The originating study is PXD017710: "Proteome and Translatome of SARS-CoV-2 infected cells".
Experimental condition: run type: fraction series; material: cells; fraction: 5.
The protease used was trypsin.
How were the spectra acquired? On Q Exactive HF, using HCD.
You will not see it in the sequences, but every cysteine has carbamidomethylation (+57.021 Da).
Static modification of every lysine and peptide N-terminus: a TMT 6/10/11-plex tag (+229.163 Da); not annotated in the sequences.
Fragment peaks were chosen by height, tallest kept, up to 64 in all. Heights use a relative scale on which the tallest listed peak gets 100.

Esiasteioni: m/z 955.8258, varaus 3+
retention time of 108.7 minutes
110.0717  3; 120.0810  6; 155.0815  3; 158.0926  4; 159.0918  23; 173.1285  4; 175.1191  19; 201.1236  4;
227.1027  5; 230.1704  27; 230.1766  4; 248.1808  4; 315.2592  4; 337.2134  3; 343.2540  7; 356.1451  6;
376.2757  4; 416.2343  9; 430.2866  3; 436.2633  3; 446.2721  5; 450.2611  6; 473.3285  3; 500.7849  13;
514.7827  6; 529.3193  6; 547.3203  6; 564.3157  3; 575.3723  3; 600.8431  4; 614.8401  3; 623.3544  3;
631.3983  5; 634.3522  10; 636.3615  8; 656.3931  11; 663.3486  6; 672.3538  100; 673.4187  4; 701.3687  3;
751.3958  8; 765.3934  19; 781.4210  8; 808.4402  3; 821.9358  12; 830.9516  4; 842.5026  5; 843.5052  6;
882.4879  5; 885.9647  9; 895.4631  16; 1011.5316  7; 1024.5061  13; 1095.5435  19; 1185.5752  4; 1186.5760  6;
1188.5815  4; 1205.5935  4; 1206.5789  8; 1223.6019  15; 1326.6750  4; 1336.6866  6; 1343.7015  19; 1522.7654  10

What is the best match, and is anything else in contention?
LSSRPEEVTDWLQAENFSTATVR
Certainty: high, 99%
Runners-up: none close

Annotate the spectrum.
120.0810 immonium F; 158.0926 y1-NH3; 159.0918 immonium W; 173.1285 int VT-CO; 175.1191 y1; 201.1236 int VT; 227.1027 int PE; 230.1704 intact tag; 315.2592 a1; 337.2134 b4^2; 343.2540 b1; 356.1451 int PEE; 430.2866 b2; 446.2721 y4; 450.2611 b6^2; 514.7827 b7^2; 547.3203 y5; 564.3157 b8^2; 614.8401 b9^2; 634.3522 y6; 656.3931 b4-NH3; 663.3486 b10-H2O^2; 672.3538 b10^2; 673.4187 b4; 765.3934 b11^2; 781.4210 y7; 821.9358 b12^2; 882.4879 b6-NH3; 885.9647 b13^2; 895.4631 y8; 1011.5316 b7-NH3; 1024.5061 y9; 1095.5435 y10; 1205.5935 y11-H2O; 1206.5789 y11-NH3; 1223.6019 y11; 1326.6750 b10-NH3; 1336.6866 y12; 1343.7015 b10; 1522.7654 y13

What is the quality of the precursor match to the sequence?
Computed m/z 955.8242, giving +1.7 ppm error.

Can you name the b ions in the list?
b1, b2, b4, b6, b7, b8, b9, b10, b11, b12 and b13.